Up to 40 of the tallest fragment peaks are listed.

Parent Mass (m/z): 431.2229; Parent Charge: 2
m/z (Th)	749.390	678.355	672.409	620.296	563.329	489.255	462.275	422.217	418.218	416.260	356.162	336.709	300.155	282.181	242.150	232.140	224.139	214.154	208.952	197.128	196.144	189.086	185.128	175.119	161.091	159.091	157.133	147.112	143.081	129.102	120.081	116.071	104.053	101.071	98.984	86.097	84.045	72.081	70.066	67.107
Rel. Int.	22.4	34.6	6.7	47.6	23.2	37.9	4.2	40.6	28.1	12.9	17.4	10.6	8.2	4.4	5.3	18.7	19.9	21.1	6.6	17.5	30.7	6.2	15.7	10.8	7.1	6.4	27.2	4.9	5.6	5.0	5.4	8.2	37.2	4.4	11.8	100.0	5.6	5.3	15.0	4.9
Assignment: QLMAWGR - 99%
Molecular formula: C38H60N12O9S
Matched intensity: 57%
Cleavages seen: 5 of 6
Source protein: Uncharacterized protein (NEZAVI_LOCUS9115, A0A9P0HDC6)
Residues: 191-197
Organism: Nezara viridula
Order taken from the database: Q1-L2
Explained peaks:
m/z 84.045: imm. Q-NH3
m/z 86.097: imm. L/I
m/z 101.071: a1
m/z 104.053: imm. M
m/z 159.091: imm. W
m/z 175.119: y1
m/z 214.154: a2
m/z 224.139: b2-H2O
m/z 232.140: y2
m/z 242.150: b2
m/z 356.162: b3-NH3
m/z 418.218: y3
m/z 422.217: prec-H2O^2+
m/z 489.255: y4
m/z 620.296: y5

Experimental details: The analysed material came from Nezara viridula. Sample details: material: salivary glands; sex and stage: mature female; extract: soluble protein extract, trypsin digest. The proteins were cleaved with trypsin. Instrument | Q Exactive Plus.